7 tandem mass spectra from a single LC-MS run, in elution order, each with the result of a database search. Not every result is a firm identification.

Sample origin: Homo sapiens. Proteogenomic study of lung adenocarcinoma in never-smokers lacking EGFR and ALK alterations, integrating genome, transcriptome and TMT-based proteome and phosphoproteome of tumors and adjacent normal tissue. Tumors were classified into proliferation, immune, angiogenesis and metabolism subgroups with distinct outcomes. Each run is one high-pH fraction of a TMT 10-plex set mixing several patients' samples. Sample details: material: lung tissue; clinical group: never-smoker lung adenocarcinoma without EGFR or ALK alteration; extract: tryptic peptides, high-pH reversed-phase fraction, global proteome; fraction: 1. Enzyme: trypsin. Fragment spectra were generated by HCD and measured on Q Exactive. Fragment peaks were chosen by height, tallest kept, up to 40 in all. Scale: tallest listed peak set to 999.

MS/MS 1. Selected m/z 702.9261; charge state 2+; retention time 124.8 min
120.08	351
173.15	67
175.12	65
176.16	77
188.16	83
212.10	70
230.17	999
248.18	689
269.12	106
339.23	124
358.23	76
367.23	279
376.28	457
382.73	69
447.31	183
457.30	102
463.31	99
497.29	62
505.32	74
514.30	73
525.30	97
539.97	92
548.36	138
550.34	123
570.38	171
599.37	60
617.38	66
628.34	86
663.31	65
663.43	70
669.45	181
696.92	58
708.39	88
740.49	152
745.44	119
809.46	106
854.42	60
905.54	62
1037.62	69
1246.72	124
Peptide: [+229.1629]-HFNLLSSK[+229.1629] picked at isotope +1
Confidence: very strong, 99%
Explained intensity: 45%
Peak annotations:
230.17	whole tag
376.28	y1
120.08	imm. F
367.23	b1
339.23	a1
550.34	y3
463.31	y2
628.34	b3
514.30	b2
663.43	y4
1037.62	y7

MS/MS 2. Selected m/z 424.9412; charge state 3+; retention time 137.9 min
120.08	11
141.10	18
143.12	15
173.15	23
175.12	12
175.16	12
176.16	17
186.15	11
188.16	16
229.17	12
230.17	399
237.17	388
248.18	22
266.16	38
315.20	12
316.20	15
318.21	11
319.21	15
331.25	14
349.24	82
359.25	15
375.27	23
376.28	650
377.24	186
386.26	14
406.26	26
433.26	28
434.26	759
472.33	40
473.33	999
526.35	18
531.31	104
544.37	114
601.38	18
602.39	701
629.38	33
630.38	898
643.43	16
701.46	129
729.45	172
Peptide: [+229.1629]-FGPVVAPK[+229.1629]
Confidence: very strong, 99%
Explained intensity: 93%
Peak annotations:
473.33	y2
630.38	b4
434.26	b2
602.39	a4
376.28	y1
230.17	whole tag
237.17	y2^2
377.24	b1
729.45	b5
701.46	a5
544.37	y3
531.31	b3
349.24	a1
406.26	a2
526.35	y3-H2O
643.43	y4
359.25	y1-NH3
120.08	imm. F

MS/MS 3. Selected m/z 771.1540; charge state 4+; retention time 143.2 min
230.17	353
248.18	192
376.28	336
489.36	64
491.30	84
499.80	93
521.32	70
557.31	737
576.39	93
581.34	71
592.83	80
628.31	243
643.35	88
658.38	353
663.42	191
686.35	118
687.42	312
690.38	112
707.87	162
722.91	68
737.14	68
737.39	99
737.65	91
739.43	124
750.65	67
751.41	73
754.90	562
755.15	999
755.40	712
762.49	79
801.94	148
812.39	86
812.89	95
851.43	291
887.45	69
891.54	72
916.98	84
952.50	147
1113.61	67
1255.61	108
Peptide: [+229.1629]-LQRELEDATETADAM[+15.9949]NREVSSLK[+229.1629] picked at isotope +1
Confidence: very strong, 99%
Explained intensity: 72%
Peak annotations:
755.15	p-CH4SO^4 iso1
557.31	b7^2
755.40	p-CH4SO^4 iso2
754.90	p-CH4SO^4
230.17	whole tag
658.38	y10-CH4SO^2
376.28	y1
851.43	b13^2
663.42	y4
707.87	b10^2
739.43	b4-NH3
690.38	y10^2
499.80	b6^2
576.39	y3
643.35	b9^2
592.83	b8^2
762.49	y5
891.54	y6
581.34	y8^2
1113.61	b7
489.36	y2

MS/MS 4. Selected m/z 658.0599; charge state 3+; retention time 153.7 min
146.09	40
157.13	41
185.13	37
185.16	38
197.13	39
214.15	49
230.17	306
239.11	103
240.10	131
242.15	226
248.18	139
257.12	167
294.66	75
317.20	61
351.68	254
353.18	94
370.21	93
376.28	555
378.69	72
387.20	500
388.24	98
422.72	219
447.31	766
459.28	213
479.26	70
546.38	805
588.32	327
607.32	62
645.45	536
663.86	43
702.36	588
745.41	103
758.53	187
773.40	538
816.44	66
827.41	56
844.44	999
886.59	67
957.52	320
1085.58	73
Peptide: [+229.1629]-SAAENAALQQLVVAK[+229.1629] picked at isotope +1
Confidence: very strong, 99%
Explained intensity: 79%
Peak annotations:
844.44	b7
546.38	y3
447.31	y2
702.36	b5
376.28	y1
773.40	b6
645.45	y4
588.32	b4
957.52	b8
230.17	whole tag
242.15	int LQ
459.28	b3
758.53	y5
257.12	int QQ
745.41	a6
388.24	b2
370.21	int LQQ
1085.58	b9
886.59	y6
816.44	a7
317.20	b1
827.41	b7-NH3
214.15	int LQ-CO
157.13	int AL-CO
185.13	int AL

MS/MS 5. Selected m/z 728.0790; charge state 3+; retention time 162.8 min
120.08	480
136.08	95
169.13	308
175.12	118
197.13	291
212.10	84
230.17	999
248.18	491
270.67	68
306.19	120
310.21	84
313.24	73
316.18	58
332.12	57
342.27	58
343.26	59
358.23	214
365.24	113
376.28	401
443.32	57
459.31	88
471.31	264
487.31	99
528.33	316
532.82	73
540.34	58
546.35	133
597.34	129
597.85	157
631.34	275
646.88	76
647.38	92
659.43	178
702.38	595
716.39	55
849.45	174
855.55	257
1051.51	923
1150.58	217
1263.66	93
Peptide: [+229.1629]-QIC[+57.0215]AFSDVLPVLSM[+15.9949]K[+229.1629]
Confidence: moderate, 80%
Lower-ranked matches: [+229.1629]-QIC[+57.0215]AFSDVLP[+15.9949]VLSMK[+229.1629] (very weak, 10%)
The doubt is over which residue is modified.
Peak annotations, taking the likeliest candidate:
230.17	whole tag
1051.51	b7
702.38	b4
120.08	imm. F
376.28	y1
169.13	int PV-CO
197.13	int PV
631.34	b3
471.31	b2
855.55	y6-CH4SO
1150.58	b8
358.23	b1
659.43	y4-CH4SO
849.45	b5
546.35	y3-CH4SO
1263.66	b9
459.31	y2-CH4SO
310.21	int VLP
443.32	a2

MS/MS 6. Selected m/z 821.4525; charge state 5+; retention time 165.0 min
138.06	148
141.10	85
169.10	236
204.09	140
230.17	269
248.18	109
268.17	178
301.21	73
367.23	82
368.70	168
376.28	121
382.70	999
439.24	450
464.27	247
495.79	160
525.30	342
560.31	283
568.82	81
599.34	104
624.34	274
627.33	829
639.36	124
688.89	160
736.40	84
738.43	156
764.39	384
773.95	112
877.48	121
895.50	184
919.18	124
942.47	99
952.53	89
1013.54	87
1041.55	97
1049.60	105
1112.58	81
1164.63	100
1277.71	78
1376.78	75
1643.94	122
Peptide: [+229.1629]-AYYHLLEQVAPK[+229.1629]GDEEGVPAVVIDMSGLREK[+229.1629] picked at isotope +2
Confidence: very strong, 99%
Explained intensity: 86%
Peak annotations:
382.70	b4^2
627.33	b3
439.24	b5^2
764.39	b4
525.30	y7^2
560.31	b7^2
624.34	b8^2
230.17	whole tag
464.27	b2
169.10	int AP
895.50	y21^3
268.17	int VAP
688.89	y10^2
495.79	b6^2
738.43	y11^2
639.36	y9^2
919.18	y22^3
1643.94	y13
376.28	y1
877.48	b5
773.95	y12^2
1049.60	y7
599.34	a3
1164.63	y8
141.10	int AP-CO
736.40	a4
367.23	int VPAV
1277.71	y9
1376.78	y10
301.21	b1

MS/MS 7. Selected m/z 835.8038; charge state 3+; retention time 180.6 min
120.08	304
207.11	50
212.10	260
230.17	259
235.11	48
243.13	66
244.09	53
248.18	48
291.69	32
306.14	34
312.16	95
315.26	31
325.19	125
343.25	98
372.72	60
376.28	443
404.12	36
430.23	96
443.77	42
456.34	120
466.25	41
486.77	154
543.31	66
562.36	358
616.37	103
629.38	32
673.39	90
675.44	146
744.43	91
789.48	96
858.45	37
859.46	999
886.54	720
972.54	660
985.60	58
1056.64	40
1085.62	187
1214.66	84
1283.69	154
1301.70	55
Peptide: [+229.1629]-LLC[+57.0215]GADLLESFAVPNLWK[+229.1629] picked at isotope +1
Confidence: very strong, 99%
Explained intensity: 90%
Peak annotations:
859.46	b6
886.54	y5
972.54	b7
376.28	y1
562.36	y2
120.08	imm. F
212.10	int PN
230.17	whole tag
1085.62	b8
1283.69	b10-H2O
675.44	y3
325.19	int PNL
456.34	b2
616.37	b3
343.25	b1
789.48	y4
744.43	b5
673.39	b4
1214.66	b9
243.13	int LE
985.60	y6
1301.70	b10
244.09	int GAD
207.11	int SF-CO
235.11	int SF
443.77	y5^2
1056.64	y7
404.12	int C[+57.0215]GAD
306.14	int SFA
315.26	a1